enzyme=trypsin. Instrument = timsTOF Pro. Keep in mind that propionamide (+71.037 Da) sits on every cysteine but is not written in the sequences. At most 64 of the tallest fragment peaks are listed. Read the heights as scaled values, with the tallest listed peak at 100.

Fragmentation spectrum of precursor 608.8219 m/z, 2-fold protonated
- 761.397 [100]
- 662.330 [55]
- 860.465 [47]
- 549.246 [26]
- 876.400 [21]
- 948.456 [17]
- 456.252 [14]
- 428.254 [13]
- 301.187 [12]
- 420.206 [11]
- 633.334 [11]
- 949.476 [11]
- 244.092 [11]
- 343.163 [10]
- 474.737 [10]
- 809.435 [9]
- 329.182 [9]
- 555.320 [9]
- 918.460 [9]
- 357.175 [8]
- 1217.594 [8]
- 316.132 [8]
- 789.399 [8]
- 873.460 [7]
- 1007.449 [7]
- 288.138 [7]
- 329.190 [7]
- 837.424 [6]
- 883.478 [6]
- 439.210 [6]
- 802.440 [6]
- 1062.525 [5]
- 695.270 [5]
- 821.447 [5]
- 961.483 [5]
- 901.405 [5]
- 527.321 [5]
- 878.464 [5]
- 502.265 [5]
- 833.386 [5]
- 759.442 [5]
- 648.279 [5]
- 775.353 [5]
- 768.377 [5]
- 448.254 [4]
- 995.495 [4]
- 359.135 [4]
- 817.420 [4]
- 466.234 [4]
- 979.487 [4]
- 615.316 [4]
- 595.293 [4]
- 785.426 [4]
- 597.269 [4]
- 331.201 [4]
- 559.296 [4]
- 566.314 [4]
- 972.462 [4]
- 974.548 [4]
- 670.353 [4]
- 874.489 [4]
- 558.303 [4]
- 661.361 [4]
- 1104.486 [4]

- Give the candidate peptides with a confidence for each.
  GADLVVIEGMGR [very high]

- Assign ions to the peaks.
  b3 244.092 | a4 329.182 | b4 357.175 | y4 420.206 | a5 428.254 | b5 456.252 | a6 527.321 | y5 549.246 | b6 555.320 | y6 662.330 | y7 761.397 | y8 860.465

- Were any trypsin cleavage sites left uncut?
  There are none.

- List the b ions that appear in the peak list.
  b3, b4, b5 and b6.

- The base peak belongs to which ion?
  m/z 761.397 corresponds to y7, i.e. the last 7 residues (VIEGMGR), charge 1+.

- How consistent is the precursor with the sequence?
  From the calculated m/z, 608.8214, an error of +0.9 ppm follows.